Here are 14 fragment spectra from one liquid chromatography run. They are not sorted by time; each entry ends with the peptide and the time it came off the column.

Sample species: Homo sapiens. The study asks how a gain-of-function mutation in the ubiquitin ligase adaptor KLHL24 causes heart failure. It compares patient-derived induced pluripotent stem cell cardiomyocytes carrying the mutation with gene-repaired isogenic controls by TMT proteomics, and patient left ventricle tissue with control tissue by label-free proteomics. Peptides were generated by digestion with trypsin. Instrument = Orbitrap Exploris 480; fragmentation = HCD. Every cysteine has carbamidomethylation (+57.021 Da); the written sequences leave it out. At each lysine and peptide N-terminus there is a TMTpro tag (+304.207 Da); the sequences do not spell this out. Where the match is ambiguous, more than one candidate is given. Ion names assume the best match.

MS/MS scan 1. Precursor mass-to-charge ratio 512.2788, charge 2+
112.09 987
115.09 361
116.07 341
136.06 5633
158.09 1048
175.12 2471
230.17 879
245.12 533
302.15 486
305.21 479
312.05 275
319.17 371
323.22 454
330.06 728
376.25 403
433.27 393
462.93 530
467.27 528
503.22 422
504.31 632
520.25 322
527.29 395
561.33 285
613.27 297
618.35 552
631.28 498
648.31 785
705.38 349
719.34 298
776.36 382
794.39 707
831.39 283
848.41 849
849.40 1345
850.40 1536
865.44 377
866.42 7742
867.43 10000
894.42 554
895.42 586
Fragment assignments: 175.12 -> y1 | 319.17 -> y3 | 648.31 -> y7 | 376.25 -> b1 | 433.27 -> b2 | 561.33 -> b3 | 618.35 -> b4 | 705.38 -> b5 | 158.09 -> y1-NH3 | 245.12 -> y2-NH3 | 302.15 -> y3-NH3 | 631.28 -> y7-NH3 | 112.09 -> imm(R-NH3) | 305.21 -> tag ion
Proposed peptide: AGQGSGSR
How sure: 99%
Next best: none
RT: 26.0 min

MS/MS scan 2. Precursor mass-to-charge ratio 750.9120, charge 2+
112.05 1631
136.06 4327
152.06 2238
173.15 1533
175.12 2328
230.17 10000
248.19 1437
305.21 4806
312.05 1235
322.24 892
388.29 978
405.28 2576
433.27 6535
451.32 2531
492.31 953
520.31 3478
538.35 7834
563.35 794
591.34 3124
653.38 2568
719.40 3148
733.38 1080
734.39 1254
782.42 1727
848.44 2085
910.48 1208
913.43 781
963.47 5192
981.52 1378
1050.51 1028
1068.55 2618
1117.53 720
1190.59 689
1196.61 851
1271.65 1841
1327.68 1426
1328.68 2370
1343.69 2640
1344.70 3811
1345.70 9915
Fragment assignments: 451.32 -> y1 | 538.35 -> y2 | 653.38 -> y3 | 782.42 -> y4 | 910.48 -> y5 | 981.52 -> y6 | 1068.55 -> y7 | 433.27 -> b1 | 520.31 -> b2 | 591.34 -> b3 | 719.40 -> b4 | 848.44 -> b5 | 963.47 -> b6 | 405.28 -> a1 | 492.31 -> a2 | 563.35 -> a3 | 305.21 -> tag ion
Proposed peptide: QSAQEDSK
How sure: 99%
Next best: none
RT: 45.7 min

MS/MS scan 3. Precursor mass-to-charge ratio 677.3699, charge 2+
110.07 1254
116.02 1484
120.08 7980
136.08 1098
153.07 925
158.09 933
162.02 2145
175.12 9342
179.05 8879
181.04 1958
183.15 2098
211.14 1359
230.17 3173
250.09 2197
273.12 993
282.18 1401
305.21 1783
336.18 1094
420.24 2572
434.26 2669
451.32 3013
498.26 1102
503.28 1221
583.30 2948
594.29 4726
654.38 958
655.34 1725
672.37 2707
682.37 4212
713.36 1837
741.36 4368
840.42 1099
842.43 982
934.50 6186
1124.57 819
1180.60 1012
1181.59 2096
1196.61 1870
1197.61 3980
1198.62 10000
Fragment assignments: 175.12 -> y1 | 672.37 -> y6 | 934.50 -> y8 | 420.24 -> b1 | 583.30 -> b2 | 682.37 -> b3 | 158.09 -> y1-NH3 | 273.12 -> y2-NH3 | 655.34 -> y6-NH3 | 654.38 -> a3 | 282.18 -> PIA internal | 498.26 -> PIATD internal | 136.08 -> imm(Y) | 305.21 -> tag ion
Proposed peptide: DYVPIATDR
How sure: 99%
Next best: none
RT: 78.9 min

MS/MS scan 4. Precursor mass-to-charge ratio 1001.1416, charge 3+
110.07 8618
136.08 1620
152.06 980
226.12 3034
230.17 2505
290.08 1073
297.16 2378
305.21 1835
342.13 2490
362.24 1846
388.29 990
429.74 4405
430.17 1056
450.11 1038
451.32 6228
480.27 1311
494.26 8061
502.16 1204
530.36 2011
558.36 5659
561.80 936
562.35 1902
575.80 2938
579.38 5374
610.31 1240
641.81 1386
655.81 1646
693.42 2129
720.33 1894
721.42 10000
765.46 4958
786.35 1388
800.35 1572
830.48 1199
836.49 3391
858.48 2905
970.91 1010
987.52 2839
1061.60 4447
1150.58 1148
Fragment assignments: 451.32 -> y1 | 579.38 -> y2 | 765.46 -> y3 | 836.49 -> y4 | 1061.60 -> y6 | 362.24 -> b1 | 558.36 -> b3 | 721.42 -> b4 | 858.48 -> b5 | 429.74 -> b5²⁺ | 987.52 -> b6 | 494.26 -> b6²⁺ | 1150.58 -> b7 | 575.80 -> b7²⁺ | 655.81 -> b8²⁺ | 720.33 -> b9²⁺ | 800.35 -> b10²⁺ | 970.91 -> b13²⁺ | 562.35 -> y2-NH3 | 530.36 -> a3 | 693.42 -> a4 | 830.48 -> a5 | 226.12 -> PQ internal | 290.08 -> CE internal | 297.16 -> PQA internal | 342.13 -> PED internal | 430.17 -> YHE internal | 450.11 -> CEC internal | 502.16 -> CPED internal | 110.07 -> imm(H) | 136.08 -> imm(Y) | 305.21 -> tag ion
Proposed peptide: GPVYHEYCECPEDPQAWQK
How sure: 99%
Next best: none
RT: 85.5 min

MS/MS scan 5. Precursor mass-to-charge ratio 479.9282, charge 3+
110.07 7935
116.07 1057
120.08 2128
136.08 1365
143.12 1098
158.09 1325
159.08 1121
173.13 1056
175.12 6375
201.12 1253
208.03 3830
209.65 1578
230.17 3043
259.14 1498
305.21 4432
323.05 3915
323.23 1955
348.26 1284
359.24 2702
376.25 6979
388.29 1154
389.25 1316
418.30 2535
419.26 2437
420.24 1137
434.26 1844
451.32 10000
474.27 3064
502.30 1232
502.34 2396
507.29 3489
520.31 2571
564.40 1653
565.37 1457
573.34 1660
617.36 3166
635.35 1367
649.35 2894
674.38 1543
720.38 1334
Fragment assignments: 175.12 -> y1 | 359.24 -> y3 | 474.27 -> y4 | 573.34 -> y5 | 674.38 -> y6 | 376.25 -> b1 | 507.29 -> b2 | 635.35 -> b3 | 158.09 -> y1-NH3 | 348.26 -> a1 | 305.21 -> tag ion
Proposed peptide: AMQETVDALR
How sure: 99%
Next best: none
Probable second peptide in the scan: NTEAVDLITR (3+, m/z 479.27): 389.25 -> y3 | 502.34 -> y4 | 520.31 -> b2 | 617.36 -> y5 | 649.35 -> b3 | 720.38 -> b4
RT: 83.7 min

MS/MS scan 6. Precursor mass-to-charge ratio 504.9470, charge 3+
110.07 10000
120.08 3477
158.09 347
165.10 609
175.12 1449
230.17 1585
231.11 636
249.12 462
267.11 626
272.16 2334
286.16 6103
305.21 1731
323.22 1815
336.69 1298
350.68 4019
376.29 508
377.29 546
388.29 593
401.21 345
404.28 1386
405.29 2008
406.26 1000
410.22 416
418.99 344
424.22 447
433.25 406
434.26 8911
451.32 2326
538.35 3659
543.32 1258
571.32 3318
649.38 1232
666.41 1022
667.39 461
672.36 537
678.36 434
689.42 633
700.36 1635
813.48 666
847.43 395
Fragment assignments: 451.32 -> y1 | 538.35 -> y2 | 666.41 -> y3 | 813.48 -> y4 | 434.26 -> b1 | 571.32 -> b2 | 286.16 -> b2²⁺ | 700.36 -> b3 | 350.68 -> b3²⁺ | 847.43 -> b4 | 424.22 -> b4²⁺ | 649.38 -> y3-NH3 | 406.26 -> a1 | 543.32 -> a2 | 672.36 -> a3 | 267.11 -> HE internal | 110.07 -> imm(H) | 120.08 -> imm(F) | 305.21 -> tag ion
Proposed peptide: EHEFQSK
How sure: 99%
Next best: none
RT: 56.1 min

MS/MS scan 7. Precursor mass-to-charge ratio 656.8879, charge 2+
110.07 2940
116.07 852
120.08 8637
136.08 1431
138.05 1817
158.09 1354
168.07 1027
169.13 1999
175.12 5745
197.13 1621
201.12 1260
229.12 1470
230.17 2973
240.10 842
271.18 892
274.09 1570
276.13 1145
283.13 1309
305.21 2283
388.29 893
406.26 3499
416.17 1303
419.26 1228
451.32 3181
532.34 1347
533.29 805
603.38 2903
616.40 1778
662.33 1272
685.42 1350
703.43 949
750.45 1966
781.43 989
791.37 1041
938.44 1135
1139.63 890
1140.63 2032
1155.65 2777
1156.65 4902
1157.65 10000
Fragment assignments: 175.12 -> y1 | 781.43 -> y6 | 419.26 -> b1 | 532.34 -> b2 | 603.38 -> b3 | 750.45 -> b4 | 158.09 -> y1-NH3 | 271.18 -> y2-NH3 | 120.08 -> imm(F) | 305.21 -> tag ion
Proposed peptide: NLAFFQLR
How sure: 99%
Next best: none
Probable second peptide in the scan: TPLSEAEFEEIMNR (3+, m/z 657.34): 533.29 -> y4 | 616.40 -> b3 | 662.33 -> y5 | 703.43 -> b4 | 791.37 -> y6 | 938.44 -> y7
RT: 111.1 min

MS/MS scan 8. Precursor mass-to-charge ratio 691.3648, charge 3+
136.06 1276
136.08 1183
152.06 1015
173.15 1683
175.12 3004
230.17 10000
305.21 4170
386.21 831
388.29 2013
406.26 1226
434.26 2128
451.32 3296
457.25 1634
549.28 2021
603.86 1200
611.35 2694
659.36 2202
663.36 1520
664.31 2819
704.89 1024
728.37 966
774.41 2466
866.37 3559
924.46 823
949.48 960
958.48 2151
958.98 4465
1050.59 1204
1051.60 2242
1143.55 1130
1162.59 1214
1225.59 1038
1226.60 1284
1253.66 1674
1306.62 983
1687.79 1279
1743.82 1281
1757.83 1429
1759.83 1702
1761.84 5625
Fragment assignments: 451.32 -> y1 | 611.35 -> y2 | 774.41 -> y3 | 603.86 -> y4²⁺ | 704.89 -> y6²⁺ | 434.26 -> b1 | 549.28 -> b2 | 664.31 -> b3 | 866.37 -> b5 | 406.26 -> a1 | 136.08 -> imm(Y) | 305.21 -> tag ion
Proposed peptide: EDDSDKYCK
How sure: 99%
Next best: none
RT: 63.1 min

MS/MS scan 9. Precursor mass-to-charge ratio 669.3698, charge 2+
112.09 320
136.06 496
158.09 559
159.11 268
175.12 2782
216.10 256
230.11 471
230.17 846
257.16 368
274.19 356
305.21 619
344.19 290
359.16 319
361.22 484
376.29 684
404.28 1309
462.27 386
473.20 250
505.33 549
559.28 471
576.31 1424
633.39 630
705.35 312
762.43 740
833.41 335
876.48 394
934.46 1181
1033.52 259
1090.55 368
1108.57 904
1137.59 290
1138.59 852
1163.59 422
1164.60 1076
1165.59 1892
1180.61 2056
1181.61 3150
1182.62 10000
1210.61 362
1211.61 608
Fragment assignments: 175.12 -> y1 | 274.19 -> y2 | 361.22 -> y3 | 462.27 -> y4 | 576.31 -> y5 | 705.35 -> y6 | 833.41 -> y7 | 934.46 -> y8 | 404.28 -> b1 | 505.33 -> b2 | 633.39 -> b3 | 762.43 -> b4 | 876.48 -> b5 | 158.09 -> y1-NH3 | 257.16 -> y2-NH3 | 344.19 -> y3-NH3 | 559.28 -> y5-NH3 | 376.29 -> a1 | 359.16 -> TQE internal | 473.20 -> TQEN internal | 112.09 -> imm(R-NH3) | 305.21 -> tag ion
Proposed peptide: VTQENTSVR
How sure: 99%
Next best: none
RT: 50.2 min

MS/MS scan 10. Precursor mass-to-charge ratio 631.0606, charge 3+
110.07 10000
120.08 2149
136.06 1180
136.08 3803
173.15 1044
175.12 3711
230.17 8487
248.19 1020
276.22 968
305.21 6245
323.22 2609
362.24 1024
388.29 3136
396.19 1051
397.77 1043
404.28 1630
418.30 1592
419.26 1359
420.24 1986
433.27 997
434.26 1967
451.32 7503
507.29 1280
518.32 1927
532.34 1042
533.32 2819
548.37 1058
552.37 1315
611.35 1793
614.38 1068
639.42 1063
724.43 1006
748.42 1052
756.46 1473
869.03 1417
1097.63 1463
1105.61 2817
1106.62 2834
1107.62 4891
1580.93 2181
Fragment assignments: 451.32 -> y1 | 611.35 -> y2 | 724.43 -> y3 | 1097.63 -> y6 | 362.24 -> b1 | 397.77 -> b2²⁺ | 136.08 -> imm(Y) | 305.21 -> tag ion
Proposed peptide: GKPLYICK
How sure: 99%
Next best: none
RT: 85.6 min

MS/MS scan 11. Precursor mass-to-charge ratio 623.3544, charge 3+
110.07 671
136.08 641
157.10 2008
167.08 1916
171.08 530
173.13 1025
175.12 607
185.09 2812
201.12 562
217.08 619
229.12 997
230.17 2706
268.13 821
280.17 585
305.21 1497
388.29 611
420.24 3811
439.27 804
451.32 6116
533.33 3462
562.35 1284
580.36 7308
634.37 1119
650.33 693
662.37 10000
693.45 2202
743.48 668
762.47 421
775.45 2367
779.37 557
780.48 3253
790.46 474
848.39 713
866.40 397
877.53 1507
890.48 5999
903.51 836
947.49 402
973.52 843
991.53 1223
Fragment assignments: 451.32 -> y1 | 580.36 -> y2 | 693.45 -> y3 | 780.48 -> y4 | 877.53 -> y5 | 439.27 -> y5²⁺ | 420.24 -> b1 | 533.33 -> b2 | 662.37 -> b3 | 775.45 -> b4 | 890.48 -> b5 | 991.53 -> b6 | 562.35 -> y2-H2O | 762.47 -> y4-H2O | 973.52 -> b6-H2O | 634.37 -> a3 | 157.10 -> PS-CO internal | 167.08 -> PS-H2O internal | 173.13 -> SI-CO internal | 185.09 -> PS internal | 201.12 -> SI internal | 217.08 -> DT internal | 229.12 -> LD internal | 305.21 -> tag ion
Proposed peptide: DLELDTPSIEK
How sure: 99%
Next best: none
RT: 98.0 min

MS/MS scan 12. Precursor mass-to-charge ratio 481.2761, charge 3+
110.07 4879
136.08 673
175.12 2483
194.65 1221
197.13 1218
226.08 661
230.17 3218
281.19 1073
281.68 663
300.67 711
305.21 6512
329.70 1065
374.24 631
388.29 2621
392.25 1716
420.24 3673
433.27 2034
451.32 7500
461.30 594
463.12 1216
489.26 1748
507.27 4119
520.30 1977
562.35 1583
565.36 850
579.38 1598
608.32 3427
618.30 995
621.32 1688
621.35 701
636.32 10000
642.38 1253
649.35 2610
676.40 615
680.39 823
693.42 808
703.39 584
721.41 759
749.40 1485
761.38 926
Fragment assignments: 451.32 -> y1 | 579.38 -> y2 | 693.42 -> y3 | 420.24 -> b1 | 507.27 -> b2 | 636.32 -> b3 | 749.40 -> b4 | 562.35 -> y2-NH3 | 281.68 -> y2-NH3²⁺ | 676.40 -> y3-NH3 | 489.26 -> b2-H2O | 618.30 -> b3-H2O | 392.25 -> a1 | 608.32 -> a3 | 721.41 -> p²⁺ | 305.21 -> tag ion
Proposed peptide: DSELNQK
How sure: 99%
Next best: none
RT: 60.7 min

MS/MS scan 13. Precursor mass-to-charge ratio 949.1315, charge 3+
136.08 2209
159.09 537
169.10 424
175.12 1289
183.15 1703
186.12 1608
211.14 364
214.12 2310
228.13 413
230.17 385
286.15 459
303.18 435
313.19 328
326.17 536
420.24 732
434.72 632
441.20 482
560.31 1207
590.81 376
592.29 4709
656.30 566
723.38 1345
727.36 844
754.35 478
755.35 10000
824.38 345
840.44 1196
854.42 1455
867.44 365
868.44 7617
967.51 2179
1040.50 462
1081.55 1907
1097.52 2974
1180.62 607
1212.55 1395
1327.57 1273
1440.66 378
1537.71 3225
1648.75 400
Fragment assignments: 175.12 -> y1 | 303.18 -> y2 | 560.31 -> y5 | 723.38 -> y6 | 854.42 -> y7 | 1040.50 -> y8 | 1097.52 -> y9 | 1212.55 -> y10 | 1327.57 -> y11 | 1440.66 -> y12 | 1537.71 -> y13 | 420.24 -> b1 | 592.29 -> b3 | 755.35 -> b4 | 868.44 -> b5 | 967.51 -> b6 | 1081.55 -> b7 | 1180.62 -> b8 | 286.15 -> y2-NH3 | 1648.75 -> y14-NH3 | 824.38 -> y14-H2O²⁺ | 727.36 -> a4 | 840.44 -> a5 | 183.15 -> PI-CO internal | 186.12 -> VN-CO internal | 211.14 -> PI internal | 214.12 -> VN internal | 228.13 -> VQ internal | 313.19 -> VNV internal | 326.17 -> PID internal | 441.20 -> PIDD internal | 136.08 -> imm(Y) | 159.09 -> imm(W)
Proposed peptide: DGDYIVNVQPIDDGWMYGTVQR
How sure: 99%
Next best: none
RT: 118.1 min

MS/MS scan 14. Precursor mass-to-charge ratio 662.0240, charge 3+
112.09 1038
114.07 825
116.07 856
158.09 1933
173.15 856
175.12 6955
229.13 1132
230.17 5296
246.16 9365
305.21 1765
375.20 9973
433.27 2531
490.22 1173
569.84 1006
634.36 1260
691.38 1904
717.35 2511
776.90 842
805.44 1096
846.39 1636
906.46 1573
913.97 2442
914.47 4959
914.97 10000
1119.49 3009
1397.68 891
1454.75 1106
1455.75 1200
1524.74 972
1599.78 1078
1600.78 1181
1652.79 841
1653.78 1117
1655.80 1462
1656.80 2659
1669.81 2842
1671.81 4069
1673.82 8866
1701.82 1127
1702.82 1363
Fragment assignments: 175.12 -> y1 | 246.16 -> y2 | 375.20 -> y3 | 490.22 -> y4 | 717.35 -> y6 | 846.39 -> y7 | 1119.49 -> y10 | 433.27 -> b1 | 569.84 -> b5²⁺ | 634.36 -> b6²⁺ | 691.38 -> b7²⁺ | 805.44 -> b9²⁺ | 158.09 -> y1-NH3 | 229.13 -> y2-NH3 | 112.09 -> imm(R-NH3) | 305.21 -> tag ion
Proposed peptide: QKGSEENLDEAR
How sure: 99%
Next best: none
RT: 55.0 min